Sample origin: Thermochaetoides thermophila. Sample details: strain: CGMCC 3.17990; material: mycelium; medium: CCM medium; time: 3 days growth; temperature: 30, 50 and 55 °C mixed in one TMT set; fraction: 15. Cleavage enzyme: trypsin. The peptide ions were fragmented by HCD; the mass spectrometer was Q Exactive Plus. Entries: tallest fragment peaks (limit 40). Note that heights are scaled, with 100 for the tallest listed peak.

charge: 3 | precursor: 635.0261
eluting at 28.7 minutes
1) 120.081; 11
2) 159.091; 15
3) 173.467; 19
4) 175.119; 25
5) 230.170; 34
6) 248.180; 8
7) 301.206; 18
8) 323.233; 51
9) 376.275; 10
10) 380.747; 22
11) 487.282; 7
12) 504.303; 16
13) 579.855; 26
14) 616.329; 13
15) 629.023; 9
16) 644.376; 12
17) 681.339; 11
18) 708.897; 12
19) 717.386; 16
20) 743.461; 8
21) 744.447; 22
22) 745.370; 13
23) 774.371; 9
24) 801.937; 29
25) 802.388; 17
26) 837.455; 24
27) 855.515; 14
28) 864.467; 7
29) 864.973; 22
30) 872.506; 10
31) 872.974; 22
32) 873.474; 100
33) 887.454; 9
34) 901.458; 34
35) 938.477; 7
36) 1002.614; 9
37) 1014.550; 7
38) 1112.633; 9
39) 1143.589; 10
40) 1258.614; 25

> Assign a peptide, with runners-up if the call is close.
(tmt)-AWEEGVLEDLK(tmt)R (high)

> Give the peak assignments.
323.23	y3++
230.17	whole tag
901.46	b6
801.94	y11++
579.86	y8++
1258.61	b9
175.12	y1
864.97	b11++
380.75	y4++
301.21	b1
802.39	b5
159.09	Imm-W
745.37	b4
616.33	b3
644.38	y9++
708.90	y10++
1143.59	b8
872.51	y5-NH3
629.02	parent-H2O+++
1002.61	y6
743.46	y4-NH3
487.28	b2
1014.55	b7